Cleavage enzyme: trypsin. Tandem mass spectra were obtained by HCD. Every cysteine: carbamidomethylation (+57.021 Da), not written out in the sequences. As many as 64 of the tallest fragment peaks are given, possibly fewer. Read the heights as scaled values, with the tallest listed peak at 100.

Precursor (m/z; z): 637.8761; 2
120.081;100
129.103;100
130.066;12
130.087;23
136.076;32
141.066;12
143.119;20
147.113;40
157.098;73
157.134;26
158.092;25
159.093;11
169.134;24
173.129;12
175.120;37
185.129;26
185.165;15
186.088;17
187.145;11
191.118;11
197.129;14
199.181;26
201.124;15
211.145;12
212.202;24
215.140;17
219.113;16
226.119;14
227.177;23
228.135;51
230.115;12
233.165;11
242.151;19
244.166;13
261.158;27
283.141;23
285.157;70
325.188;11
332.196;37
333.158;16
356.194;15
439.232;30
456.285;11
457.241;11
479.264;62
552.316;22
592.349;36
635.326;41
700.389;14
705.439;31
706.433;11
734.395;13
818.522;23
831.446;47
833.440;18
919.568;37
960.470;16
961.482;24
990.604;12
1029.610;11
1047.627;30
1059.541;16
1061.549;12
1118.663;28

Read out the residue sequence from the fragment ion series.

Taking the precursor at m/z 637.8761 with its charge of 2+, we get a neutral mass of 1273.738 Da.

Here is the y series, read from the C-terminus and starting from water plus a proton (19.018):
y1 147.113: +128.095 = K
y2 261.158: +114.045 = N
y3 332.196: +71.038 = A
y4 479.264: +147.068 = F
y5 592.349: +113.085 = L/I
y6 705.439: +113.090 = L/I
y7 818.522: +113.083 = L/I
y8 919.568: +101.046 = T
y9 990.604: +71.036 = A
y10 1047.627: +57.023 = G
y11 1118.663: +71.036 = A
From the final y ion to the full peptide (MH+): 156.08 = tentatively R, or G + V, order unknown

Start at 1.007 (a proton) and follow the b series from the N-terminus:
b(n) 157.098: +156.091 = tentatively R, or G + V, order unknown
b(n) 228.135: +71.037 = A
b(n) 285.157: +57.022 = G
b(n) 356.194: +71.037 = A
b(n) 457.241: +101.047 = T

Sequence with mass gaps: <gap 156.091>AGATLLLFANK. Mass does not tell L from I, so L stands for either.

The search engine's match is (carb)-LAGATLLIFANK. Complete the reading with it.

- (carb)-L: calculated 156.090, observed 156.091
The peptide's calculated mass is 1273.739 Da.

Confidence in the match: 0.99
Peak identities: a1 = 129.10; Imm-F = 120.08; b1 = 157.10; b3 = 285.16; y4 = 479.26; b2 = 228.14; y1 = 147.11; y3 = 332.20; y8 = 919.57; y5 = 592.35; y6 = 705.44; y10 = 1047.63; b5-H2O = 439.23; y11 = 1118.66; y2 = 261.16; internal-LL-CO = 199.18; internal-AN-CO = 158.09; y1-NH3 = 130.09; internal-LL = 227.18; y7 = 818.52; b6-H2O = 552.32; internal-TL = 215.14; internal-AN = 186.09; internal-FA = 219.11; internal-FAN = 333.16; b4 = 356.19; internal-TL-H2O = 197.13; y9 = 990.60; internal-GAT = 230.12; y10-H2O = 1029.61; internal-TL-CO = 187.15; b5 = 457.24; internal-FA-CO = 191.12